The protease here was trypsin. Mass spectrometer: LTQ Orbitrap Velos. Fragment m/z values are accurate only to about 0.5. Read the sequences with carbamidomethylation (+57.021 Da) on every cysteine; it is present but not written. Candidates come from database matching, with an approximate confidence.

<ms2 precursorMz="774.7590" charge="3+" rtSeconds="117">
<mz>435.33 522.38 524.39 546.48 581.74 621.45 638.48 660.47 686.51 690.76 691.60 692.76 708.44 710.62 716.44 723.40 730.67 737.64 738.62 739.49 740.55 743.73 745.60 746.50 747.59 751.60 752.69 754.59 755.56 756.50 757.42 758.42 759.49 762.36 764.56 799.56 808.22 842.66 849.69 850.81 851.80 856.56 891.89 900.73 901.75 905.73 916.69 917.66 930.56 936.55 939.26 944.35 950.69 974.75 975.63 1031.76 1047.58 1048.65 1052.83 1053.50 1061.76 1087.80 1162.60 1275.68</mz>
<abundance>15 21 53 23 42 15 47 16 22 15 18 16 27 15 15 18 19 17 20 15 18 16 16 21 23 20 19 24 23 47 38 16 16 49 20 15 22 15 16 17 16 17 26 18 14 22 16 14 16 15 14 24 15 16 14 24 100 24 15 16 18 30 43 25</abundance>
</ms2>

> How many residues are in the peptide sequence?
Number of residues: 21.

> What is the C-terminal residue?
It is arginine (R).

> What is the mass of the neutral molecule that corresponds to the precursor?
It is 2321.255 Da, since (m/z − 1.00728) × 3 gives that value.

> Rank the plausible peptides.
FPAETVLYLGALPELSVSFLR - 0.99

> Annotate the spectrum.
mz,ion
1047.58,y9
524.39,y9++
638.48,b12++
1162.60,b11
581.74,b11++
708.44,y6
1275.68,b12
1048.65,y9 M+1
546.48,b10++
808.22,b15++
522.38,y4
751.60,b14++
435.33,y3
950.69,y8
842.66,b16-H2O++
621.45,y5

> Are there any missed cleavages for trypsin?
Missed sites: 0.